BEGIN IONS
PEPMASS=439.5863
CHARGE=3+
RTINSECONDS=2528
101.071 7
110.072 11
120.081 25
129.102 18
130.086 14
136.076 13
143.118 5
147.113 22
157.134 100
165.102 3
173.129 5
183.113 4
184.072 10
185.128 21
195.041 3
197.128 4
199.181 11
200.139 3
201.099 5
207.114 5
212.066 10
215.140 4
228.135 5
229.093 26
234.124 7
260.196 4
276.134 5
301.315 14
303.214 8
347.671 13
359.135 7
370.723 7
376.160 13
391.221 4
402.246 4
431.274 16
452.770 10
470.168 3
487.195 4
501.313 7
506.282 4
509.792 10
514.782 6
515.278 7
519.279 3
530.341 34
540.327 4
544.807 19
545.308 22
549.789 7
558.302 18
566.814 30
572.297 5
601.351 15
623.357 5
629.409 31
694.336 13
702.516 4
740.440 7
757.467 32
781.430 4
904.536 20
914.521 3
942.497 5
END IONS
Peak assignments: {"147.11": "y1", "303.21": "y2", "431.27": "y3", "530.34": "y4", "629.41": "y5", "757.47": "y6", "904.54": "y7", "452.77": "y7(2+)", "509.79": "y8(2+)", "566.81": "y9(2+)", "623.36": "y10(2+)", "185.13": "b2", "129.10": "y1-H2O", "130.09": "y1-NH3", "740.44": "y6-NH3", "370.72": "y6-NH3(2+)", "558.30": "y9-NH3(2+)", "157.13": "a2", "200.14": "int. LN-CO", "201.10": "int. NN-CO", "228.14": "int. LN", "229.09": "int. NN", "276.13": "int. FQ", "376.16": "int. NNF", "101.07": "immonium Q", "120.08": "immonium F"}
ID: ALNNFQVVQRK
Certainty: 0.99
Mods: none; Chemical formula: C58H97N19O16; Cleavages seen: 10 of 10; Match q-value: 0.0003; Source protein: Syntaxin-12 (Stx12, Q9ER00); Location: 113-123; Species: Mus musculus; Measured neutral mass: 1315.737 Da; Cleavage: one end was not made by the enzyme; Residues whose order the peaks leave open: none

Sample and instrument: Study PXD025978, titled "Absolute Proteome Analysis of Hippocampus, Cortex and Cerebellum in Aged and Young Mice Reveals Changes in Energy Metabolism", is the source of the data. The specimen is from Mus musculus. Proteolysis was carried out with trypsin. Precursors were fragmented using HCD; instrument: Q Exactive HF.